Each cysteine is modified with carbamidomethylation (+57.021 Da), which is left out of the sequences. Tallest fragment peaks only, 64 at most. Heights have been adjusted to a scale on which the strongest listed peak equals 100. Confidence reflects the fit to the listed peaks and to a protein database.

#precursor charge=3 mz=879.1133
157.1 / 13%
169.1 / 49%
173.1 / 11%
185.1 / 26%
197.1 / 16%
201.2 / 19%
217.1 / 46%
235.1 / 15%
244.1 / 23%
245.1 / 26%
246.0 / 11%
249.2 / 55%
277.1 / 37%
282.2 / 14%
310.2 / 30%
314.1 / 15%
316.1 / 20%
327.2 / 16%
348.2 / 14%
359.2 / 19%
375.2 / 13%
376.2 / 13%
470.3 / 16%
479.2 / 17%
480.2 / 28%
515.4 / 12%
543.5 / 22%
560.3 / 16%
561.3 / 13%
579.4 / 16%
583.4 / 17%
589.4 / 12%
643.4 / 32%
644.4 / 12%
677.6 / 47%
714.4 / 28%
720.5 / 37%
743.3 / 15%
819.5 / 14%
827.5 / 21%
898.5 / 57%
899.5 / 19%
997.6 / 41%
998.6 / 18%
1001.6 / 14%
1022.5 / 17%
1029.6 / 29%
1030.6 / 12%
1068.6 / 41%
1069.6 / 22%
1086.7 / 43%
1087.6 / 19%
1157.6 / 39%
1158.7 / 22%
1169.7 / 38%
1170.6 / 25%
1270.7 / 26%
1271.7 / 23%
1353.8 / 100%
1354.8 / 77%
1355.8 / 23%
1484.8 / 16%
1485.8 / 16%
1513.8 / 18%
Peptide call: IYAEDPSNNFMPVAGPLVHLSTPR[Label:13C(6)15N(4)]
Est. probability: 0.99
Chemical formula: C112[13C]6H181N27[15N]4O35S
Calculated mass: 2634.3140 Da
Mass error: +1.6 ppm
Cleavages seen: 14 of 23
Protein match: Methylcrotonoyl-CoA carboxylase subunit alpha, mitochondrial (MCCC1, Q96RQ3)
Position in protein: 386-409
Taxon: Homo sapiens
Residues the ladder does not order: I1-Y2, E4-D5, P6-F10, P12-V13, P16-L17, S21-T22
Interpreted peaks: 185.1 [y1], 249.2 [a2], 277.1 [b2], 282.2 [y2], 348.2 [b3], 470.3 [y4], 515.4 [y9^2], 579.4 [y11^2], 583.4 [y5], 677.6 [y13^2], 720.5 [y6], 743.3 [y14^2], 819.5 [y7], 1022.5 [y19^2], 1029.6 [y9], 1030.6 [y9 M+1], 1068.6 [y10-H2O], 1086.7 [y10], 1087.6 [y10 M+1], 1157.6 [y11], 1158.7 [y11 M+1], 1353.8 [y13], 1354.8 [y13 M+1], 1484.8 [y14], 1485.8 [y14 M+1]

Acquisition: The sample material stems from Homo sapiens. Spectra from Orbitrap Fusion. MS2 resolution: low (0.5 m/z tolerance).